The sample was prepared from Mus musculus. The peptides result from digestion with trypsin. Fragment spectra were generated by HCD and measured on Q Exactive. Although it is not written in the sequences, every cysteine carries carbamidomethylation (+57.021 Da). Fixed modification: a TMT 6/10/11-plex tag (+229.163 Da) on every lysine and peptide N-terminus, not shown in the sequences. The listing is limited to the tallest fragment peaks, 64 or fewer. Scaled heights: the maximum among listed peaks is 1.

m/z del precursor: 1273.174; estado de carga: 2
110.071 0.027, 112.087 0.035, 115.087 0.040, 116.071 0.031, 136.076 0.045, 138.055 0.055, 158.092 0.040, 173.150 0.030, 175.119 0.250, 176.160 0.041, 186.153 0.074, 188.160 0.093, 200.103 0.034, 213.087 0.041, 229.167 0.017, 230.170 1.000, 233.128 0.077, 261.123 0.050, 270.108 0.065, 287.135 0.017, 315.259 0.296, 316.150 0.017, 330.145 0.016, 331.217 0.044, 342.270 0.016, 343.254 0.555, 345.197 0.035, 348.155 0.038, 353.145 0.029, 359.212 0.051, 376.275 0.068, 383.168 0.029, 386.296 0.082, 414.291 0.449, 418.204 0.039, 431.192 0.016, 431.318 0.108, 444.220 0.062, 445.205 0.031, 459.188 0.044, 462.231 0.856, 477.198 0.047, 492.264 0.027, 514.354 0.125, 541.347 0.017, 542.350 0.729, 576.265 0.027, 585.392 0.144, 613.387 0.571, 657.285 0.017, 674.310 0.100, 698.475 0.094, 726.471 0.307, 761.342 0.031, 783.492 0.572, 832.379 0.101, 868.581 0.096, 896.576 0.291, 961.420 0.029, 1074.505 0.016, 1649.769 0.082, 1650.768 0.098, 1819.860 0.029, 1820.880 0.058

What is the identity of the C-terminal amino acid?
Arginine (R)

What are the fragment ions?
[(112.087, "imm(R-NH3)"), (136.076, "imm(Y)"), (158.092, "y1-NH3+"), (175.119, "y1+"), (200.103, "internal AQ"), (213.087, "internal PD"), (230.170, "tag ion"), (233.128, "internal PY-CO"), (261.123, "internal PY"), (270.108, "internal PDG"), (287.135, "y2-NH3+"), (315.259, "a1+"), (316.150, "internal SEV"), (330.145, "internal PYS-H2O"), (343.254, "b1+"), (348.155, "internal PYS"), (386.296, "a2+"), (414.291, "b2+"), (444.220, "y4-H2O+"), (445.205, "y4-NH3+"), (462.231, "y4+"), (477.198, "internal PYSE"), (514.354, "a3+"), (542.350, "b3+"), (576.265, "internal PYSEV"), (585.392, "a4+"), (613.387, "b4+"), (657.285, "y6-NH3+"), (674.310, "y6+"), (698.475, "a5+"), (726.471, "b5+"), (761.342, "y7+"), (783.492, "b6+"), (832.379, "y8+"), (868.581, "a7+"), (896.576, "b7+"), (961.420, "y9+"), (1074.505, "y10+"), (1649.769, "y15+"), (1650.768, "y15+ M+1"), (1819.860, "y17+")]

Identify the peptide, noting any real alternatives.
- LAQALGLPYSEVIEASPDGTER (high)

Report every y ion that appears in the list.
y1, y4, y6, y7, y8, y9, y10, y15 and y17.

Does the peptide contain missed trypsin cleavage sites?
No missed cleavages.

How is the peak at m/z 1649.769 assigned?
Assignment for m/z 1649.769: y15+, i.e. the last 15 residues (PYSEVIEASPDGTER), charge 1+.

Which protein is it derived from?
Probable leucine--tRNA ligase, mitochondrial (Lars2, Q8VDC0), residues 385 to 406.